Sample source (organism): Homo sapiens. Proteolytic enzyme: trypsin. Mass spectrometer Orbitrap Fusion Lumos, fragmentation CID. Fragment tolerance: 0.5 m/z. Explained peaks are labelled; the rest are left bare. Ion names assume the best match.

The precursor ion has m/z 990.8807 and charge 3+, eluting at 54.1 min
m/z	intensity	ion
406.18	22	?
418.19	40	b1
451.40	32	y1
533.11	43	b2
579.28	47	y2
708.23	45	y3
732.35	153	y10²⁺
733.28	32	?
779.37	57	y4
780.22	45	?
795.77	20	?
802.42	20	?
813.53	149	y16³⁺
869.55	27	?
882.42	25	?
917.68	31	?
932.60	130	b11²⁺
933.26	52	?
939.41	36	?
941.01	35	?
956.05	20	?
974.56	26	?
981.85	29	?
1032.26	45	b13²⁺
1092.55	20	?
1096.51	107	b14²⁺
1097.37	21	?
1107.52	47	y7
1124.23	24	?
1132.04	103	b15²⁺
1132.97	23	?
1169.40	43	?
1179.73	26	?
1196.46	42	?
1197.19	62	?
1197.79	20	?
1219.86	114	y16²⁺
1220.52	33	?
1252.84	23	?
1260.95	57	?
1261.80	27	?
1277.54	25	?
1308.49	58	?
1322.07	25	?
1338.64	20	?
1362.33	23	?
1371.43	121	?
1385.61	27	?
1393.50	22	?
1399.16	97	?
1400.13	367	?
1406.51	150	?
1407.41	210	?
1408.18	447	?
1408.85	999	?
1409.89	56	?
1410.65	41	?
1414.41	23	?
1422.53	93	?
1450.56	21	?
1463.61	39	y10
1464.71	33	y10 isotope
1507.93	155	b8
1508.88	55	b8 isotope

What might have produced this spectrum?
{"[TMTpro]-LDK[TMTpro]ENALDRAEQAEAEQK[TMTpro]": "99%"}